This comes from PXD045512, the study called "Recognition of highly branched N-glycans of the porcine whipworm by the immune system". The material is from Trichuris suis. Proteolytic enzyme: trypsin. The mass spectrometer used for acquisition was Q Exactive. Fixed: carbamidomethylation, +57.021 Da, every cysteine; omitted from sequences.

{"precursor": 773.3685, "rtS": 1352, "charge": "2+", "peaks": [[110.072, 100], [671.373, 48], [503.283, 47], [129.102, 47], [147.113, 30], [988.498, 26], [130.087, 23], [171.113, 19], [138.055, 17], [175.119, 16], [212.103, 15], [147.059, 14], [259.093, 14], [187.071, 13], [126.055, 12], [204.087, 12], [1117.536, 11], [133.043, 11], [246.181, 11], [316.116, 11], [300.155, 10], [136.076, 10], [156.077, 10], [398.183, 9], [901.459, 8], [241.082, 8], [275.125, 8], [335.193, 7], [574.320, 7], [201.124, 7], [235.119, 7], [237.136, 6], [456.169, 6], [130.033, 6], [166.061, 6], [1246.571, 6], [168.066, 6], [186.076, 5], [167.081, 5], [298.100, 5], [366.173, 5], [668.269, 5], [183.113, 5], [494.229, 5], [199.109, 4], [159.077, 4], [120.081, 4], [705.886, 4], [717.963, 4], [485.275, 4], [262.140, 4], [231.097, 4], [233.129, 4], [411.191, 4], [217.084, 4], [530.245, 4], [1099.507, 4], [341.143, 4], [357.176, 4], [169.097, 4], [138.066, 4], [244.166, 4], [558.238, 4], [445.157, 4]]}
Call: LGEEESETPAPASTK
Probability: 99%
Other contenders: none close
Mass error: +1.2 ppm | Matched intensity: 44% | Cleavages seen: 10 of 14 | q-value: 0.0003
Fragment ions: 147.113 y1 +K | 335.193 y3 +ST | 503.283 y5 +PA | 574.320 y6 +A | 671.373 y7 +P | 901.459 y9 +ET | 988.498 y10 +S | 1117.536 y11 +E | 1246.571 y12 +E | 171.113 b2 +LG | 300.155 b3 +E | 558.238 b5 +EE | 129.102 y1-H2O | 130.087 y1-NH3 | 485.275 y5-H2O | 411.191 b4-H2O | 530.245 a5 | 316.116 internal GEE | 357.176 internal PAST | 445.157 internal GEEE